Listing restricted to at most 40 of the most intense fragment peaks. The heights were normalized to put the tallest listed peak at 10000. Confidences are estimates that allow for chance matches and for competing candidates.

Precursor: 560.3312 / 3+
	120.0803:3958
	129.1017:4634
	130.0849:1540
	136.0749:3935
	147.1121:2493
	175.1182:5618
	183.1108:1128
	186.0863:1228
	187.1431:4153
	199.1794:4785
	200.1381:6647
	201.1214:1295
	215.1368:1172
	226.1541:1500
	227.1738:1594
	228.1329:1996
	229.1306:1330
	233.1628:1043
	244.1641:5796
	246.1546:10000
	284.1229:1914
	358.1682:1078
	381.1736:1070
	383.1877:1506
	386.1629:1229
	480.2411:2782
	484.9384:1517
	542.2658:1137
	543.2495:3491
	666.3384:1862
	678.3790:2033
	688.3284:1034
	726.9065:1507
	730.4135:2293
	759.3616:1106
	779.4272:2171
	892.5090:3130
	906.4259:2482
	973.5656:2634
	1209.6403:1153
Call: ILPPGEVPLKDLYPK 90%
Modified residues: none | Chemical formula: C81H131N17O21 | Explained intensity: 42% | Cleavages seen: 5 of 14 | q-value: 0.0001 | Protein's organism: Mus musculus | Observed mass: 1677.972 Da | Order not shown by the fragments: P4-V7, P8-Y13
Matched peaks: 244.1641 y2; 199.1794 a2; 129.1017 y1-H2O; 136.0749 imm(Y); 480.2411 int PPGEV; 973.5656 y8; 147.1121 y1; 730.4135 int PLKDLY; 678.3790 y12 2+; 284.1229 int PGE; 227.1738 b2; 130.0849 y1-NH3; 484.9384 y13 3+; 726.9065 y13 2+; 383.1877 int PGEV; 226.1541 y2-H2O; 381.1736 int PPGE

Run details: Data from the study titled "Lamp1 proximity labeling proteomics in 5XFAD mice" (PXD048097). The sample was prepared from Mus musculus. Proximity labeling proteomics was used to identify the proteome of plaque-associated axonal spheroids in Alzheimer's disease model mice. Brain sections from 5XFAD mice were labeled using Lamp1 as the bait and compared with a control labeling reaction. The sample: treatment: proximity labeling with Lamp1 bait. Digestion enzyme: trypsin. Acquisition: HCD on Q Exactive.